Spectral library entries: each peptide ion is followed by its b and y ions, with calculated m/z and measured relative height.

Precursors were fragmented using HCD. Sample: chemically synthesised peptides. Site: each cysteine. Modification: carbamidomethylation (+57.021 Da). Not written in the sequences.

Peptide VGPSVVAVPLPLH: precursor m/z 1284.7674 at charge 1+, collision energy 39
<peaks>
pico m/z 156.077, int. 1000 "y(1)"
pico m/z 157.097, int. 49 "b(2)"
pico m/z 254.150, int. 48 "b(3)"
pico m/z 269.161, int. 133 "y(2)"
pico m/z 341.182, int. 97 "b(4)"
pico m/z 366.214, int. 701 "y(3)"
pico m/z 440.250, int. 80 "b(5)"
pico m/z 479.298, int. 80 "y(4)"
pico m/z 576.350, int. 125 "y(5)"
pico m/z 610.356, int. 38 "b(7)"
</peaks>

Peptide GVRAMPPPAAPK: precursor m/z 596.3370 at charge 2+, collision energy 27
<peaks>
pico m/z 147.113, int. 66 "y(1)"
pico m/z 244.166, int. 895 "y(2)"
pico m/z 306.668, int. 38 "b(6)++"
pico m/z 313.198, int. 29 "b(3)"
pico m/z 315.203, int. 130 "y(3)"
pico m/z 355.194, int. 147 "b(7)++"
pico m/z 403.721, int. 101 "b(8)++"
pico m/z 439.239, int. 156 "b(9)++"
pico m/z 474.758, int. 93 "b(10)++"
pico m/z 483.293, int. 19 "y(5)"
pico m/z 515.276, int. 103 "b(5)"
pico m/z 523.284, int. 21 "b(11)++"
pico m/z 580.345, int. 38 "y(6)"
pico m/z 612.329, int. 49 "b(6)"
pico m/z 677.398, int. 112 "y(7)"
pico m/z 709.381, int. 24 "b(7)"
pico m/z 808.439, int. 20 "y(8)"
pico m/z 877.471, int. 186 "b(9)"
pico m/z 879.476, int. 22 "y(9)"
pico m/z 948.508, int. 1000 "b(10)"
</peaks>

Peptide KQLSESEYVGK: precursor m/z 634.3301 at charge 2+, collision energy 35
<peaks>
pico m/z 147.113, int. 527 "y(1)"
pico m/z 204.134, int. 1000 "y(2)"
pico m/z 257.161, int. 188 "b(2)"
pico m/z 303.203, int. 333 "y(3)"
pico m/z 370.245, int. 148 "b(3)"
pico m/z 466.266, int. 296 "y(4)"
pico m/z 561.277, int. 128 "b(10)++"
pico m/z 595.309, int. 123 "y(5)"
pico m/z 682.341, int. 358 "y(6)"
pico m/z 802.394, int. 393 "b(7)"
pico m/z 811.383, int. 169 "y(7)"
pico m/z 898.415, int. 514 "y(8)"
pico m/z 965.457, int. 255 "b(8)"
pico m/z 1011.499, int. 684 "y(9)"
pico m/z 1064.526, int. 140 "b(9)"
pico m/z 1139.558, int. 214 "y(10)"
</peaks>

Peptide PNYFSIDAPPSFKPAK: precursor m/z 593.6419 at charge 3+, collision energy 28
<peaks>
pico m/z 147.113, int. 38 "y(1)"
pico m/z 212.103, int. 119 "b(2)"
pico m/z 315.203, int. 77 "y(3)"
pico m/z 375.166, int. 109 "b(3)"
pico m/z 387.729, int. 81 "y(7)++"
pico m/z 436.255, int. 1000 "y(8)++"
pico m/z 443.298, int. 18 "y(4)"
pico m/z 471.774, int. 95 "y(9)++"
pico m/z 522.235, int. 96 "b(4)"
pico m/z 529.287, int. 30 "y(10)++"
pico m/z 585.830, int. 22 "y(11)++"
pico m/z 609.267, int. 99 "b(5)"
pico m/z 629.346, int. 53 "y(12)++"
pico m/z 677.398, int. 53 "y(6)"
pico m/z 702.880, int. 49 "y(13)++"
pico m/z 722.351, int. 35 "b(6)"
pico m/z 774.451, int. 543 "y(7)"
pico m/z 784.411, int. 52 "y(14)++"
pico m/z 837.378, int. 237 "b(7)"
pico m/z 841.433, int. 52 "y(15)++"
pico m/z 871.504, int. 254 "y(8)"
pico m/z 908.415, int. 105 "b(8)"
pico m/z 942.541, int. 30 "y(9)"
pico m/z 1057.568, int. 47 "y(10)"
pico m/z 1257.684, int. 7 "y(12)"
</peaks>

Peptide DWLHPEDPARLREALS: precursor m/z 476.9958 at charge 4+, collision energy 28
<peaks>
pico m/z 106.050, int. 46 "y(1)"
pico m/z 110.071, int. 57 "imm(H)"
pico m/z 219.134, int. 8 "y(2)"
pico m/z 276.632, int. 8 "b(4)++"
pico m/z 302.114, int. 110 "b(2)"
pico m/z 338.201, int. 4 "y(9)+++"
pico m/z 447.193, int. 5 "b(7)++"
pico m/z 451.909, int. 227 "y(12)+++"
pico m/z 497.595, int. 180 "y(13)+++"
pico m/z 506.799, int. 406 "y(9)++"
pico m/z 535.290, int. 416 "y(14)+++"
pico m/z 552.257, int. 10 "b(4)"
pico m/z 564.312, int. 46 "y(10)++"
pico m/z 597.316, int. 77 "y(15)+++"
pico m/z 600.644, int. 7 "b(15)+++"
pico m/z 628.833, int. 30 "y(11)++"
pico m/z 677.360, int. 1000 "y(12)++"
pico m/z 688.399, int. 6 "y(6)"
pico m/z 745.889, int. 31 "y(13)++"
pico m/z 802.431, int. 7 "y(14)++"
</peaks>

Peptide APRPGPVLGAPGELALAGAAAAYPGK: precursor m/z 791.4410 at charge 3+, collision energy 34
<peaks>
pico m/z 147.113, int. 199 "y(1)"
pico m/z 169.097, int. 227 "b(2)"
pico m/z 204.134, int. 147 "y(2)"
pico m/z 301.187, int. 1000 "y(3)"
pico m/z 422.251, int. 89 "b(4)"
pico m/z 464.250, int. 272 "y(4)"
pico m/z 507.298, int. 115 "b(11)++"
pico m/z 535.287, int. 108 "y(5)"
pico m/z 535.809, int. 135 "b(12)++"
pico m/z 600.330, int. 504 "b(13)++"
pico m/z 606.325, int. 136 "y(6)"
pico m/z 656.872, int. 287 "b(14)++"
pico m/z 677.362, int. 105 "y(7)"
pico m/z 692.391, int. 165 "b(15)++"
pico m/z 748.399, int. 86 "y(8)"
pico m/z 792.923, int. 170 "y(18)++"
pico m/z 805.420, int. 333 "y(9)"
pico m/z 876.457, int. 287 "y(10)"
pico m/z 989.541, int. 153 "y(11)"
pico m/z 1013.589, int. 114 "b(11)"
pico m/z 1060.579, int. 155 "y(12)"
pico m/z 1070.611, int. 98 "b(12)"
pico m/z 1102.613, int. 63 "y(24)++"
pico m/z 1199.653, int. 200 "b(13)"
pico m/z 1383.774, int. 64 "b(15)"
</peaks>

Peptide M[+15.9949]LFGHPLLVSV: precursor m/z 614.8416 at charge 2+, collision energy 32
<peaks>
pico m/z 118.086, int. 266 "y(1)"
pico m/z 205.118, int. 1000 "y(2)"
pico m/z 261.127, int. 189 "b(2)"
pico m/z 304.187, int. 31 "y(3)"
pico m/z 350.168, int. 63 "b(6)++"
pico m/z 406.710, int. 314 "b(7)++"
pico m/z 408.195, int. 93 "b(3)"
pico m/z 463.252, int. 159 "b(8)++"
pico m/z 602.276, int. 420 "b(5)"
pico m/z 627.408, int. 75 "y(6)"
pico m/z 699.328, int. 37 "b(6)"
pico m/z 812.412, int. 325 "b(7)"
pico m/z 925.496, int. 636 "b(8)"
pico m/z 968.556, int. 75 "y(9)"
pico m/z 1024.565, int. 303 "b(9)"
</peaks>

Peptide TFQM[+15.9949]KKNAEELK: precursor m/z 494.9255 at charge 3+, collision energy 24
<peaks>
pico m/z 147.113, int. 107 "y(1)"
pico m/z 249.123, int. 240 "b(2)"
pico m/z 260.197, int. 432 "y(2)"
pico m/z 377.182, int. 38 "b(3)"
pico m/z 389.239, int. 33 "y(3)"
pico m/z 390.707, int. 87 "b(6)++"
pico m/z 416.232, int. 42 "y(7)++"
pico m/z 447.729, int. 43 "b(7)++"
pico m/z 483.247, int. 79 "b(8)++"
pico m/z 547.769, int. 49 "b(9)++"
pico m/z 553.797, int. 139 "y(9)++"
pico m/z 589.319, int. 63 "y(5)"
pico m/z 612.290, int. 489 "b(10)++"
pico m/z 617.827, int. 1000 "y(10)++"
pico m/z 652.312, int. 35 "b(5)"
pico m/z 668.832, int. 139 "b(11)++"
pico m/z 691.361, int. 223 "y(11)++"
pico m/z 703.362, int. 96 "y(6)"
</peaks>

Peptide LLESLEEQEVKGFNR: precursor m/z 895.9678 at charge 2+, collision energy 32
<peaks>
pico m/z 175.119, int. 171 "y(1)"
pico m/z 227.175, int. 770 "b(2)"
pico m/z 289.162, int. 179 "y(2)"
pico m/z 356.218, int. 242 "b(3)"
pico m/z 425.233, int. 286 "y(7)++"
pico m/z 436.230, int. 125 "y(3)"
pico m/z 443.250, int. 306 "b(4)"
pico m/z 489.262, int. 26 "y(8)++"
pico m/z 493.252, int. 985 "y(4)"
pico m/z 553.783, int. 79 "y(9)++"
pico m/z 556.334, int. 84 "b(5)"
pico m/z 618.304, int. 162 "y(10)++"
pico m/z 621.347, int. 683 "y(5)"
pico m/z 674.846, int. 179 "y(11)++"
pico m/z 685.377, int. 101 "b(6)"
pico m/z 718.362, int. 532 "y(12)++"
pico m/z 720.415, int. 470 "y(6)"
pico m/z 782.884, int. 594 "y(13)++"
pico m/z 814.419, int. 61 "b(7)"
pico m/z 839.426, int. 316 "y(14)++"
pico m/z 849.458, int. 471 "y(7)"
pico m/z 942.478, int. 55 "b(8)"
pico m/z 977.516, int. 561 "y(8)"
pico m/z 1071.520, int. 93 "b(9)"
pico m/z 1106.559, int. 752 "y(9)"
pico m/z 1170.589, int. 45 "b(10)"
pico m/z 1235.601, int. 1000 "y(10)"
pico m/z 1348.686, int. 300 "y(11)"
pico m/z 1355.705, int. 22 "b(12)"
pico m/z 1435.718, int. 472 "y(12)"
pico m/z 1502.774, int. 14 "b(13)"
pico m/z 1564.760, int. 376 "y(13)"
pico m/z 1616.817, int. 26 "b(14)"
pico m/z 1677.844, int. 18 "y(14)"
</peaks>

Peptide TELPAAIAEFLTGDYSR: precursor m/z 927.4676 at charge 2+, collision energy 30
<peaks>
pico m/z 175.119, int. 66 "y(1)"
pico m/z 231.098, int. 902 "b(2)"
pico m/z 262.151, int. 45 "y(2)"
pico m/z 344.182, int. 155 "b(3)"
pico m/z 425.214, int. 361 "y(3)"
pico m/z 441.234, int. 37 "b(4)"
pico m/z 512.271, int. 39 "b(5)"
pico m/z 540.241, int. 43 "y(4)"
pico m/z 583.309, int. 197 "b(6)"
pico m/z 597.263, int. 236 "y(5)"
pico m/z 696.393, int. 55 "b(7)"
pico m/z 698.310, int. 340 "y(6)"
pico m/z 755.880, int. 167 "y(14)++"
pico m/z 767.430, int. 20 "b(8)"
pico m/z 811.394, int. 269 "y(7)"
pico m/z 812.422, int. 83 "y(15)++"
pico m/z 896.472, int. 21 "b(9)"
pico m/z 958.463, int. 406 "y(8)"
pico m/z 1043.541, int. 11 "b(10)"
pico m/z 1087.505, int. 420 "y(9)"
pico m/z 1158.543, int. 1000 "y(10)"
pico m/z 1271.627, int. 444 "y(11)"
pico m/z 1342.664, int. 253 "y(12)"
pico m/z 1413.701, int. 134 "y(13)"
pico m/z 1510.754, int. 459 "y(14)"
pico m/z 1623.838, int. 20 "y(15)"
</peaks>

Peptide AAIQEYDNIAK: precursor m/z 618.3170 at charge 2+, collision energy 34
<peaks>
pico m/z 143.081, int. 287 "b(2)"
pico m/z 147.113, int. 260 "y(1)"
pico m/z 218.150, int. 519 "y(2)"
pico m/z 256.166, int. 268 "b(3)"
pico m/z 331.234, int. 187 "y(3)"
pico m/z 362.187, int. 73 "y(6)++"
pico m/z 384.224, int. 54 "b(4)"
pico m/z 445.277, int. 458 "y(4)"
pico m/z 490.738, int. 54 "y(8)++"
pico m/z 513.267, int. 45 "b(5)"
pico m/z 547.280, int. 26 "y(9)++"
pico m/z 560.304, int. 407 "y(5)"
pico m/z 723.367, int. 723 "y(6)"
pico m/z 791.357, int. 9 "b(7)"
pico m/z 852.410, int. 1000 "y(7)"
pico m/z 905.400, int. 9 "b(8)"
pico m/z 980.468, int. 513 "y(8)"
pico m/z 1018.484, int. 5 "b(9)"
pico m/z 1093.552, int. 121 "y(9)"
pico m/z 1164.589, int. 11 "y(10)"
</peaks>

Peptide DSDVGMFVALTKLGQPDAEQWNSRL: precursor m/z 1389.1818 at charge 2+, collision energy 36
<peaks>
pico m/z 203.066, int. 38 "b(2)"
pico m/z 288.203, int. 88 "y(2)"
pico m/z 318.093, int. 424 "b(3)"
pico m/z 375.235, int. 152 "y(3)"
pico m/z 417.162, int. 140 "b(4)"
pico m/z 474.183, int. 547 "b(5)"
pico m/z 489.278, int. 249 "y(4)"
pico m/z 605.224, int. 726 "b(6)"
pico m/z 675.357, int. 243 "y(5)"
pico m/z 752.292, int. 767 "b(7)"
pico m/z 803.416, int. 412 "y(6)"
pico m/z 821.421, int. 86 "y(14)++"
pico m/z 851.360, int. 466 "b(8)"
pico m/z 871.945, int. 110 "y(15)++"
pico m/z 922.398, int. 407 "b(9)"
pico m/z 928.487, int. 75 "y(16)++"
pico m/z 932.458, int. 121 "y(7)"
pico m/z 964.005, int. 171 "y(17)++"
pico m/z 1003.496, int. 819 "y(8)"
pico m/z 1013.539, int. 106 "y(18)++"
pico m/z 1035.482, int. 111 "b(10)"
pico m/z 1087.074, int. 72 "y(19)++"
pico m/z 1118.522, int. 90 "y(9)"
pico m/z 1136.529, int. 80 "b(11)"
pico m/z 1181.105, int. 84 "y(21)++"
pico m/z 1215.575, int. 1000 "y(10)"
pico m/z 1230.639, int. 157 "y(22)++"
pico m/z 1264.624, int. 19 "b(12)"
pico m/z 1288.152, int. 24 "y(23)++"
pico m/z 1323.635, int. 33 "b(24)++"
pico m/z 1331.668, int. 73 "y(24)++"
pico m/z 1343.634, int. 94 "y(11)"
pico m/z 1377.708, int. 122 "b(13)"
pico m/z 1400.655, int. 468 "y(12)"
pico m/z 1434.730, int. 20 "b(14)"
pico m/z 1513.739, int. 152 "y(13)"
pico m/z 1562.788, int. 26 "b(15)"
</peaks>

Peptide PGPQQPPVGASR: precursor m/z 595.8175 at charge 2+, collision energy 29
<peaks>
pico m/z 155.081, int. 59 "b(2)"
pico m/z 175.119, int. 28 "y(1)"
pico m/z 252.134, int. 13 "b(3)"
pico m/z 262.151, int. 16 "y(2)"
pico m/z 342.195, int. 14 "y(7)++"
pico m/z 380.193, int. 179 "b(4)"
pico m/z 390.210, int. 45 "y(4)"
pico m/z 470.254, int. 10 "y(9)++"
pico m/z 508.251, int. 277 "b(5)"
pico m/z 518.780, int. 470 "y(10)++"
pico m/z 547.291, int. 138 "y(11)++"
pico m/z 586.331, int. 89 "y(6)"
pico m/z 605.304, int. 49 "b(6)"
pico m/z 683.383, int. 1000 "y(7)"
pico m/z 801.425, int. 21 "b(8)"
pico m/z 811.442, int. 166 "y(8)"
pico m/z 939.501, int. 24 "y(9)"
pico m/z 1036.553, int. 11 "y(10)"
pico m/z 1093.575, int. 32 "y(11)"
</peaks>